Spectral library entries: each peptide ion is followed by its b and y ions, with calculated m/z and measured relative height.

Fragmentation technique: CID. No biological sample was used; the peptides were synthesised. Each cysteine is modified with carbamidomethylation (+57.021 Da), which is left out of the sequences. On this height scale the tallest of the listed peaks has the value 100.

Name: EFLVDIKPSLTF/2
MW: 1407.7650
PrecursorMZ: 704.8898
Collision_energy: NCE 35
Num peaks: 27
267.134 17 y2
277.118 15 b2
380.218 2 y3
390.202 27 b3
403.245 3 y7 2+
423.242 1 b7 2+
467.250 1 y4
489.271 20 b4
510.292 4 y9 2+
515.284 1 b9 2+
564.303 45 y5
566.834 8 y10 2+
604.298 16 b5
622.350 23 b11 2+
640.368 4 y11 2+
692.398 84 y6
717.382 30 b6
805.482 33 y7
845.477 10 b7
920.509 100 y8
942.529 2 b8
1019.577 40 y9
1029.562 1 b9
1132.661 11 y10
1142.646 20 b10
1243.693 5 b11
1279.730 1 y11

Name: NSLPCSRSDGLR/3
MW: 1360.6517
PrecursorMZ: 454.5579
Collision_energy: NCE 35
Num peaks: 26
173.116 1 y3 2+
175.119 1 y1
202.082 7 b2
274.145 1 y5 2+
288.203 1 y2
315.166 19 b3
345.224 1 y3
395.712 1 y7 2+
408.195 1 b7 2+
412.219 1 b4
451.711 1 b8 2+
460.251 1 y4
475.727 1 y8 2+
509.225 1 b9 2+
524.254 100 y9 2+
537.735 1 b10 2+
547.283 1 y5
572.250 1 b5
580.796 29 y10 2+
624.312 7 y11 2+
659.282 1 b6
703.385 1 y6
790.417 1 y7
815.383 1 b7
902.415 1 b8
950.447 1 y8

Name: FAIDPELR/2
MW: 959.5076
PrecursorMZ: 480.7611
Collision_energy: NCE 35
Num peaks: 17
175.119 1 y1
219.113 49 b2
257.653 4 y4 2+
288.203 7 y2
315.166 1 y5 2+
332.197 12 b3
371.708 10 y6 2+
407.227 2 y7 2+
417.246 1 y3
447.224 31 b4
514.298 59 y4
544.277 1 b5
629.325 61 y5
673.319 3 b6
742.409 100 y6
786.403 1 b7
813.446 6 y7

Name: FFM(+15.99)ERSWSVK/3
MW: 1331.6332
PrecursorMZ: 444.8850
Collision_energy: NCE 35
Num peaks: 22
147.113 3 y1
167.110 1 y3 2+
246.181 1 y2
260.150 2 y4 2+
295.144 7 b2
333.213 2 y3
364.165 2 b5 2+
381.716 4 y6 2+
407.681 3 b6 2+
446.238 1 y7 2+
519.293 1 y4
519.755 100 y8 2+
544.237 2 b8 2+
571.222 2 b4
593.290 90 y9 2+
593.771 90 b9 2+
606.325 2 y5
727.323 1 b5
762.426 1 y6
814.355 1 b6
1000.435 1 b7
1087.467 1 b8

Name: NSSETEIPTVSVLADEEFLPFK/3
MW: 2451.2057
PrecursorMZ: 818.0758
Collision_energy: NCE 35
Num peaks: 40
289.114 1 b3
294.181 5 y2
326.197 1 y5 2+
391.234 100 y3
418.157 4 b4
455.239 3 y7 2+
504.318 55 y4
512.753 4 y8 2+
519.205 4 b5
548.271 2 y9 2+
604.814 20 y10 2+
648.247 20 b6
651.386 19 y5
654.348 12 y11 2+
697.864 18 y12 2+
747.398 8 y13 2+
761.331 78 b7
780.429 31 y6
797.922 17 y14 2+
846.448 15 y15 2+
858.384 5 b8
902.990 22 y16 2+
909.472 19 y7
967.511 27 y17 2+
1024.499 49 y8
1058.500 11 b10
1082.557 8 y19 2+
1095.536 36 y9
1126.073 8 y20 2+
1145.532 8 b11
1169.589 1 y21 2+
1208.620 16 y10
1244.600 1 b12
1307.688 3 y11
1357.685 1 b13
1394.720 8 y12
1428.722 1 b14
1493.789 1 y13
1543.749 1 b15
1691.889 1 y15